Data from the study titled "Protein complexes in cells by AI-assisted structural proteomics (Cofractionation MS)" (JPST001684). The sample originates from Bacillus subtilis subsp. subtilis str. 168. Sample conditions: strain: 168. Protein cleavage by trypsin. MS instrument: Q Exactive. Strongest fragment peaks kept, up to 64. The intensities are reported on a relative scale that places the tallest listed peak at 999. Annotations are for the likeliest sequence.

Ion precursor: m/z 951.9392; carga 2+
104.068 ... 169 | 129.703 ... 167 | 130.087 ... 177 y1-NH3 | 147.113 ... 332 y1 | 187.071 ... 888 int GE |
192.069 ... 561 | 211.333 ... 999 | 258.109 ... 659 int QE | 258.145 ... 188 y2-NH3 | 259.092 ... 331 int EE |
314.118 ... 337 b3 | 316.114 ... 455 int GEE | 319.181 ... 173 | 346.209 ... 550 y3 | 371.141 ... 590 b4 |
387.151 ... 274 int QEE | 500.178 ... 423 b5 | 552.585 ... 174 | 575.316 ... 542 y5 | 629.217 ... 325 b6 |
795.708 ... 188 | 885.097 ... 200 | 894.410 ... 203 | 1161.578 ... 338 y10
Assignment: [Gln->pyro-Glu]-QMAGEEITQEEVTQAQK
Confidence: 99%
Chemical formula: C78H127N21O32S
Precursor mass error: -2.0 ppm
Explained intensity: 69%
Backbone bonds with an ion: 8 of 16
Order not fixed by the main ion series: Q1-A3, T8-V12, T13-Q14, A15-Q16